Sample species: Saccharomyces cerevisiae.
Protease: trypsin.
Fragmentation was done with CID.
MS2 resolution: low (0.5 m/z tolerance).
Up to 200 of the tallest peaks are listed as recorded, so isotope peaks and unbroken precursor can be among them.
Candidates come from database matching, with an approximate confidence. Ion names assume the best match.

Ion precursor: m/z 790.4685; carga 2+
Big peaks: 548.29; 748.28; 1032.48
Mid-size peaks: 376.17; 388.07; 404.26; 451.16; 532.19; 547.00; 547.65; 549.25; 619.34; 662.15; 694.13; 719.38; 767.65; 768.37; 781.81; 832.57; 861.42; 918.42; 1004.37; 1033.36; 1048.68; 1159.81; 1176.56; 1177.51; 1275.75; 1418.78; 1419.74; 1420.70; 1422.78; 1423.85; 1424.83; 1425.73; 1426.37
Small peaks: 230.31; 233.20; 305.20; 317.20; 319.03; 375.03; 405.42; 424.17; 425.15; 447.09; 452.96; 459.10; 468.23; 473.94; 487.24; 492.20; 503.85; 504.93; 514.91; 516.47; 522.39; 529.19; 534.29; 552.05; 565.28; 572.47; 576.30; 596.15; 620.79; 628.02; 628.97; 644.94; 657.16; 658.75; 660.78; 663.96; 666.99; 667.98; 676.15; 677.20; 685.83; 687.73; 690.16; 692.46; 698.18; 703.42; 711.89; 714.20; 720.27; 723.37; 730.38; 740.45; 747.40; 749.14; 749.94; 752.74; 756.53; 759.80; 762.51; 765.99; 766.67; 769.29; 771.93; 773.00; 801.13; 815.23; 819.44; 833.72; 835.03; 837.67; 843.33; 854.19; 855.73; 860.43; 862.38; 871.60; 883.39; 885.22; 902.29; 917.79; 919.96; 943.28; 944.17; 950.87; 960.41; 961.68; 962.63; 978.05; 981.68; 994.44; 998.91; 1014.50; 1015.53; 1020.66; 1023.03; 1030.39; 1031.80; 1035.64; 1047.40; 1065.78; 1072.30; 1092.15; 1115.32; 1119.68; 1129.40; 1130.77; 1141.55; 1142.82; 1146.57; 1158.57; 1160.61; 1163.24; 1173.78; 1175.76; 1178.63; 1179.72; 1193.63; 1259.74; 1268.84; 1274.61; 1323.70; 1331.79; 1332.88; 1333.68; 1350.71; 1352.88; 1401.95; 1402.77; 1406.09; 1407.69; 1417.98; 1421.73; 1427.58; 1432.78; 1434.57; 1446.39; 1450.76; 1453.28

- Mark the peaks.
  451.16: y1 +K(itraq8), 548.29: y2 +P, 662.15: y3 +N, 719.38: y4 +G, 832.57: y5 +L, 1048.68: y7 +SE, 1176.56: y8 +Q, 404.26: b1 +(itraq8)-V, 532.19: b2 +Q, 619.34: b3 +S, 748.28: b4 +E, 861.42: b5 +L, 918.42: b6 +G, 1032.48: b7 +N, 1129.40: b8 +P, 1158.57: y8-H2O, 730.38: b4-H2O, 1014.50: b7-H2O, 376.17: a1, 405.42: b1 iso1, 549.25: y2 iso1, 720.27: y4 iso1, 749.14: b4 iso1, 833.72: y5 iso1, 862.38: b5 iso1, 1033.36: b7 iso1, 1177.51: y8 iso1

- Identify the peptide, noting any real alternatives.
  (itraq8)-VQSELGNPK(itraq8)
ID confidence: 99%
Lower-ranked matches: nothing close

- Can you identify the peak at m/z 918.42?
  You are looking at b6 at m/z 918.42, which corresponds to the first 6 residues (VQSELG), charge 1+.

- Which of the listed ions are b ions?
  b1, b2, b3, b4, b5, b6, b7 and b8.

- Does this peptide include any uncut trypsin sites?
  No missed sites.